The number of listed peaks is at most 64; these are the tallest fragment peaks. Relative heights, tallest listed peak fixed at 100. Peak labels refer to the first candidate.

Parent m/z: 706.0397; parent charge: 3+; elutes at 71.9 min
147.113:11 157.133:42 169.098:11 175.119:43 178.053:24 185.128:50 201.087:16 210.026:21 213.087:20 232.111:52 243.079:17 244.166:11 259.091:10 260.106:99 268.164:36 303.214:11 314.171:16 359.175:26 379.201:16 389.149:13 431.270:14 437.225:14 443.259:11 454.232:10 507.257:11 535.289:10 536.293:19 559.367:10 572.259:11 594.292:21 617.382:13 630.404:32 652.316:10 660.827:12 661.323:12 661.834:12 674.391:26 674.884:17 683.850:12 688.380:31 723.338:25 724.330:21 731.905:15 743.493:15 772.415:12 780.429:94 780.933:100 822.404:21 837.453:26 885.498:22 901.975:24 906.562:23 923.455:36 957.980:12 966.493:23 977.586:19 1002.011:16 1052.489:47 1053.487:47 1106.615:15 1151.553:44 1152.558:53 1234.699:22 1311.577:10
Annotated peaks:
175.119 y1 +R
303.214 y2 +K
431.270 y3 +Q
559.367 y4 +K
630.404 y5 +A
743.493 y6 +I
977.586 y8 +AY
1234.699 y10 +QE
674.391 y11^2 +L
731.905 y12^2 +D
780.429 y13^2 +P
837.453 y14^2 +N
901.975 y15^2 +E
966.493 y16^2 +E
1002.011 y17^2 +A
185.128 b2 +LA
314.171 b3 +E
957.980 y16-17^2
157.133 a2
454.232 PDLQ internal
780.933 y13^2 isotope
Leading candidate: LAEENPDLQEAYIAKQKR (confidence 0.99)
Formula: C92H150N26O31
Theoretical neutral mass: 2115.0960 Da
Mass error: +0.6 ppm

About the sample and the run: The study covers Homo sapiens and Mus musculus. The protein sample was treated with trypsin for digestion. Which instrument? Q Exactive.